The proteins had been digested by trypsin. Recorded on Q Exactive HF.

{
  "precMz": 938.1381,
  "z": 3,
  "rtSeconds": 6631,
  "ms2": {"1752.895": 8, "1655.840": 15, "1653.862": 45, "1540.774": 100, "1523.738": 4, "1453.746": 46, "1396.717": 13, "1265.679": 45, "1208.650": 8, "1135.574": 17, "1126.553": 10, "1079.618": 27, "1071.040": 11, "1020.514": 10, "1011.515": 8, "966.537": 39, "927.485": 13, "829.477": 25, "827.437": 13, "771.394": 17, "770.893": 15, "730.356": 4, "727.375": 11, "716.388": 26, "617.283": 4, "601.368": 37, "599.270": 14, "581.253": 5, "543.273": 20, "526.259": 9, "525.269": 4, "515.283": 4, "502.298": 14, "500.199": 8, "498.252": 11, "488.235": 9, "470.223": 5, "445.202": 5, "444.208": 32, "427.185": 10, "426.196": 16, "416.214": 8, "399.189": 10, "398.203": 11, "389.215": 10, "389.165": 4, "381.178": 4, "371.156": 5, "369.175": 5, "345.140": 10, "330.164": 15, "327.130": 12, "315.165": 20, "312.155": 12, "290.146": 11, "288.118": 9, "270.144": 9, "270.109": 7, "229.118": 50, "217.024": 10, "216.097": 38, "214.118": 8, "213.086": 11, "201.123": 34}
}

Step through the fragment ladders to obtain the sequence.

For the precursor at m/z 938.1381 in charge state 3+, the neutral mass is 2811.392 Da.

y fragments, read from the C-terminus, starting with one water and one proton (19.018):
y2 290.146: +271.128 = tentatively D + R, order unknown
y3 389.215: +99.069 = V
y4 502.298: +113.083 = L/I
y5 601.368: +99.070 = V
y6 716.388: +115.020 = D
y7 829.477: +113.089 = L/I
y8 966.537: +137.060 = H
y9 1079.618: +113.081 = L/I
y10 1208.650: +129.032 = E
y11 1265.679: +57.029 = G
y12 1396.717: +131.038 = M
y13 1453.746: +57.029 = G
y14 1540.774: +87.028 = S
y15 1653.862: +113.088 = L/I
How far from the last y ion to MH+? 1158.54 = a gap, not read here

The b ions, taken from the N-terminus, build up from a proton (1.007):
b2 229.118: +228.111 = tentatively D + L/I, or E + V, or M + P, order unknown
b3 330.164: +101.046 = T
b4 444.208: +114.044 = N
b5 543.273: +99.065 = V

Across the two ladders, b 543.273 to the complement of y 1653.862: 616.27 = a gap, not read here

Result: (228.111 Da)TNV(616.27 Da)LSGMGELHLDVLV(271.128 Da), incomplete where a mass is shown. L = Leu or Ile.

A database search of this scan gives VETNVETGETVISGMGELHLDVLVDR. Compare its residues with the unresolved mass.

228.111 Da is VE, whose residues add up to 228.111.
616.27 Da is ETGETV, whose residues add up to 616.270.
271.128 Da is DR, whose residues add up to 271.128.
The whole peptide comes to 2811.396 Da, against 2811.392 measured.

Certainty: firm, 99%
Assigned peaks: [(290.146, "y2"), (389.215, "y3"), (502.298, "y4"), (601.368, "y5"), (716.388, "y6"), (829.477, "y7"), (966.537, "y8"), (1079.618, "y9"), (1208.650, "y10"), (1265.679, "y11"), (1396.717, "y12"), (1453.746, "y13"), (727.375, "y13(2+)"), (1540.774, "y14"), (770.893, "y14(2+)"), (1653.862, "y15"), (827.437, "y15(2+)"), (927.485, "y17(2+)"), (1020.514, "y19(2+)"), (1071.040, "y20(2+)"), (1135.574, "y21(2+)"), (229.118, "b2"), (330.164, "b3"), (444.208, "b4"), (543.273, "b5"), (1523.738, "y14-NH3"), (1011.515, "y19-H2O(2+)"), (1126.553, "y21-H2O(2+)"), (312.155, "b3-H2O"), (426.196, "b4-H2O"), (427.185, "b4-NH3"), (525.269, "b5-H2O"), (526.259, "b5-NH3"), (201.123, "a2"), (416.214, "a4"), (515.283, "a5"), (214.118, "internal NV"), (216.097, "internal TN"), (270.109, "internal ETG-H2O"), (288.118, "internal ETG"), (315.165, "internal TNV"), (327.130, "internal ETN-H2O"), (345.140, "internal ETN"), (389.165, "internal TGET"), (771.394, "y14(2+) M+1")]